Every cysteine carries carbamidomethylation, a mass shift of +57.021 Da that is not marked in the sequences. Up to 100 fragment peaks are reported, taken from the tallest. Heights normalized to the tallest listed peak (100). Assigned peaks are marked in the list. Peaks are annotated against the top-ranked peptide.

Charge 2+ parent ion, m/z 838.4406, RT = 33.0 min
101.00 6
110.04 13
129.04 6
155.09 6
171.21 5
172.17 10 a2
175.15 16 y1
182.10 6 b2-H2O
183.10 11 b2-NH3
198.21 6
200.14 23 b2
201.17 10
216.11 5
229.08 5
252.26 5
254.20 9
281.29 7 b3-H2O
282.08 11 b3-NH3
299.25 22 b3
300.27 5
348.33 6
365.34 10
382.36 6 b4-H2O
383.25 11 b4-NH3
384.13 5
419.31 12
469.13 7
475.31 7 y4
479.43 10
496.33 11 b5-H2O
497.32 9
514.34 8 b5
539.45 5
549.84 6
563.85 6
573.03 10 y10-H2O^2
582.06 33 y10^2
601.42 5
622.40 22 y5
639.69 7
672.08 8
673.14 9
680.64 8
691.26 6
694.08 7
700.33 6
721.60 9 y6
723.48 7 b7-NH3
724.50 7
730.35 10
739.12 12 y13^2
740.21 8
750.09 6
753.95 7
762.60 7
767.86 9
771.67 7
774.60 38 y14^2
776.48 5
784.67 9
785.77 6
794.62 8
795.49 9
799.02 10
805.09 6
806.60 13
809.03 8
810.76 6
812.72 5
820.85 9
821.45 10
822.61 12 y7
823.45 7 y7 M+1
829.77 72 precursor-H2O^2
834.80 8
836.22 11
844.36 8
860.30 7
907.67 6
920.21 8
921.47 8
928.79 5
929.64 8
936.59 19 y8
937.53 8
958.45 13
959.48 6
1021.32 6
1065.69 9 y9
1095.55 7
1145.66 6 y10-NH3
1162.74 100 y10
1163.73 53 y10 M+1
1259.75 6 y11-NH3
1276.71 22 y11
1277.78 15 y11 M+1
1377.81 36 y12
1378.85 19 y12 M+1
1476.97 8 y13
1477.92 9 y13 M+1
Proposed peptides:
#1 QAVTNPENTVFATKR | 99%
Theoretical neutral mass: 1674.8689 Da; Mass error: -1.4 ppm; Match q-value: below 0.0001; Protein's organism: Toxoplasma gondii; Order taken from the database: A12-K14

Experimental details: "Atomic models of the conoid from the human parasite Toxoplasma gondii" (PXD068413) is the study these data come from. This one is from Toxoplasma gondii. Cryo-EM structures of the Toxoplasma gondii conoid complexes were determined and conoid proteins identified. Proteomics of isolated conoid preparations (gel-separated, pooled sections) supported protein identification; a single run is deposited. Peptides were generated by digestion with trypsin. Recorded on Orbitrap Eclipse. Fragment m/z values are accurate only to about 0.5.